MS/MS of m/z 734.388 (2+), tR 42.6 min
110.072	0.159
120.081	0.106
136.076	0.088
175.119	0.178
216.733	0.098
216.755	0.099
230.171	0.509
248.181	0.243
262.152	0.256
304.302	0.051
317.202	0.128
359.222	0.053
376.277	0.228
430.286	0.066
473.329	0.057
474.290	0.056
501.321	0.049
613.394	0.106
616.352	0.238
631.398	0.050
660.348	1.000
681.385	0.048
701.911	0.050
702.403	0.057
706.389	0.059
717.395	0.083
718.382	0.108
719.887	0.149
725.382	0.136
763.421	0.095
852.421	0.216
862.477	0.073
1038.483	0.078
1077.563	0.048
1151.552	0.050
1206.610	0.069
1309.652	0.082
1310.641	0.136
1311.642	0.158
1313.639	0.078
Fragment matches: y1 +R 175.12, y2 +S 262.15, y8 852.42, y10 +AD 1038.48, y11 +I 1151.55, b1 +[TMT6plex]-S 317.20, b2 +I 430.29, b3 +A 501.32, b4 +D 616.35, b5 +F 763.42, b6 +V 862.48, b9 +SGA 1077.56, b10 +E 1206.61, a3 473.33, prec-H2O(2+) 725.38, immonium F 120.08, whole tag 230.17
Candidate sequences:
1) [TMT6plex]-SIADFVSGAESR (99%)
Modifications: a TMT 6/10/11-plex tag on the N-terminus; Elemental formula: C60[13C]4H103N16[15N]O22; Share of listed intensity explained: 42%; Bonds covered: 9 of 11; Taxon: Rattus norvegicus; Observed mass: 1466.761 Da; Residues whose order the peaks leave open: S7-A9

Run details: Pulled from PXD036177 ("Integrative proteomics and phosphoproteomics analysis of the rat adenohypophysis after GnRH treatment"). The sample comes from Rattus norvegicus. Sample conditions: material: adenohypophysis; multiplexed conditions: negative control and GnRH (gonadorelin) treated. Digestion was done with trypsin. These are HCD spectra acquired on Q Exactive HF.